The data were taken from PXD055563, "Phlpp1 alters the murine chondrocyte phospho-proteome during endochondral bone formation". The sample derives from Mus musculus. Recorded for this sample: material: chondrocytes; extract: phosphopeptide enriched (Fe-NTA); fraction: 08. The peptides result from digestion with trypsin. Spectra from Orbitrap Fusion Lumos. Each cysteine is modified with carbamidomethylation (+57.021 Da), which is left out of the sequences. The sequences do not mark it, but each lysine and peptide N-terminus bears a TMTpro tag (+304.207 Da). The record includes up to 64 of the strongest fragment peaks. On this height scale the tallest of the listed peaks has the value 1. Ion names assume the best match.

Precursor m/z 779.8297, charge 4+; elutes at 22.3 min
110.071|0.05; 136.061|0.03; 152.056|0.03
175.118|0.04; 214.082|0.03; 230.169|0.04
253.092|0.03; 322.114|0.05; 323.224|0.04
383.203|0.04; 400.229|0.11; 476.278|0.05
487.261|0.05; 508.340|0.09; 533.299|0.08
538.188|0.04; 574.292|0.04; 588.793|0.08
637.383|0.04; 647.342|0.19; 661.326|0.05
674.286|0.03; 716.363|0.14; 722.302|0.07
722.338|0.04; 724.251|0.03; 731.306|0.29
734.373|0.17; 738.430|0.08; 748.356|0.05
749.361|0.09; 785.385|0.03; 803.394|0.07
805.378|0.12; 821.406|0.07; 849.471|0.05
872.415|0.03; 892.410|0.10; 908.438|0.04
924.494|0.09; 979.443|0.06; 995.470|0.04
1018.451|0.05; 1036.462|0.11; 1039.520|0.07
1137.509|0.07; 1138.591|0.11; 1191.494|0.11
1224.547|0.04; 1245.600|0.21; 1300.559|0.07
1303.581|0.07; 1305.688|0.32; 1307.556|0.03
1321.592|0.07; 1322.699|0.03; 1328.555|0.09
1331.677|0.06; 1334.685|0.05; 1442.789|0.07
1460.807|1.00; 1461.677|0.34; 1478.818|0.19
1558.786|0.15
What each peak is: y1+ +R (175.118) | y4+ +PGA (400.229) | y5+ +S (487.261) | y6+ +S (574.292) | y7+ +S (661.326) | y8+ +S (748.356) | y9+ +G (805.378) | y10+ +S (892.410) | y11+ +S (979.443) | y12+ +G (1036.462) | y13+ +T (1137.509) | y14+ +S (1224.547) | y15+ +P (1321.592) | b3+ +GGG (476.278) | b4+ +G (533.299) | b5+ +N (647.342) | b6+ +S (734.373) | b7+ +S (821.406) | b8+ +S (908.438) | b9+ +S (995.470) | y4-NH3+ (383.203) | y12-H2O+ (1018.451) | y15-H2O+ (1303.581) | b6-H2O+ (716.363) | b7-H2O+ (803.394)
Candidate peptides:
1. GGGGNSSSSGSGSGSGSGS(ph)PSTGSSGSSSSPGAR [toss-up]
2. GGGGNSSSSGS(ph)GSGSGSGSPSTGSSGSSSSPGAR [long shot]
3. GGGGNSSSSGSGS(ph)GSGSGSPSTGSSGSSSSPGAR [long shot]
4. GGGGNSSSSGSGSGSGS(ph)GSPSTGSSGSSSSPGAR [long shot]
Positional isomers that this scan does not fully resolve.